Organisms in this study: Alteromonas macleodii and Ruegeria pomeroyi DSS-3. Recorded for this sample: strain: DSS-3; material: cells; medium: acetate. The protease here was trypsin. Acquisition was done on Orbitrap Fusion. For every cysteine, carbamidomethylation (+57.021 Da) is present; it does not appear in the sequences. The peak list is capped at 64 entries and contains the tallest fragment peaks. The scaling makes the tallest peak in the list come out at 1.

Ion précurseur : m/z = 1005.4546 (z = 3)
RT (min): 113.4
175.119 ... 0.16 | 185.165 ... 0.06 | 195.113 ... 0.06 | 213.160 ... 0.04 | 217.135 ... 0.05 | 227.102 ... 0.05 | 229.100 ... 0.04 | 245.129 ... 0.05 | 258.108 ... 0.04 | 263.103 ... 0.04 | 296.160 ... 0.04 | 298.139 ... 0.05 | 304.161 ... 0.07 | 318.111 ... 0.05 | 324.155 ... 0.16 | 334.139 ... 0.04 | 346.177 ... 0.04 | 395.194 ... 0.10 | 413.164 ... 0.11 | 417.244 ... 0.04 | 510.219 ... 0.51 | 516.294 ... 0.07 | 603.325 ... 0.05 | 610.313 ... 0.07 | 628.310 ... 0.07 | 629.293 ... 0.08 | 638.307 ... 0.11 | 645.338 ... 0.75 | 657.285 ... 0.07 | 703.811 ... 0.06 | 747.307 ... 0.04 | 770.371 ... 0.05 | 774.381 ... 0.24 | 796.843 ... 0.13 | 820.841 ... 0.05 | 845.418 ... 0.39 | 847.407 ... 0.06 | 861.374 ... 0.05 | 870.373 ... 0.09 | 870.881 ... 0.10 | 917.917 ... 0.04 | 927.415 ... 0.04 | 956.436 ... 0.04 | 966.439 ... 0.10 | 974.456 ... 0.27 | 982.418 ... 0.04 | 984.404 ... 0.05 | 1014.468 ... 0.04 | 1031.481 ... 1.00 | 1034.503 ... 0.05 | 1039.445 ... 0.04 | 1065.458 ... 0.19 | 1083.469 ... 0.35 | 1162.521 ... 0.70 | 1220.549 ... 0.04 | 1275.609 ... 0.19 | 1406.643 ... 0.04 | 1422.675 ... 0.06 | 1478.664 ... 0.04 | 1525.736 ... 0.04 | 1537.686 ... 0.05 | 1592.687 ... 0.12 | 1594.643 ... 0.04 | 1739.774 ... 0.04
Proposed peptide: VLQCHPSCTPPEADFLMGEAEPMLER
Probability: 0.99
Next best: none found
Mods: only the fixed ones
Formula: C128H200N34O42S4
Monoisotopic mass: 3013.3442 Da
Precursor mass error: -0.7 ppm
Matched intensity: 87%
Cleavages seen: 18 of 25
From protein: S-adenosyl-L-methionine methyltransferase (SPO0549, Q5LVZ5)
Protein positions: 71-96
Organism: Ruegeria pomeroyi
Order not shown by the fragments: V1-L2, Q3-H5, P6-C8, P11-E12, P22-M23
Marked peaks: y(1) +R (175.119); y(2) +E (304.161); y(3) +L (417.244); y(5) +PM (645.338); y(6) +E (774.381); y(7) +A (845.418); y(8) +E (974.456); y(9) +G (1031.481); y(10) +M (1162.521); y(11) +L (1275.609); y(12) +F (1422.675); y(13) +D (1537.686); y(16)^2 +PEA (917.917); y(17)^2 +P (966.439); b(2) +VL (213.160); b(5) +QCH (638.307); b(8) +PSC (982.418); b(9) +T (1083.469); b(12)^2 +PPE (703.811); b(14) +AD (1592.687); b(14)^2 (796.843); b(15)^2 +F (870.373); y(5)-NH3 (628.310); b(9)-H2O (1065.458); b(15)-H2O^2 (861.374); a(2) (185.165); a(5) (610.313); internal PP (195.113); internal PE (227.102); internal PM (229.100); internal GEA (258.108); internal DF (263.103); internal TPP (296.160); internal PEA (298.139); internal MGE (318.111); internal PPE (324.155); internal ADF (334.139); internal PPEA (395.194); internal PEAD (413.164); internal PPEAD (510.219); internal PPEADF (657.285); b(15)^2 M+1 (870.881)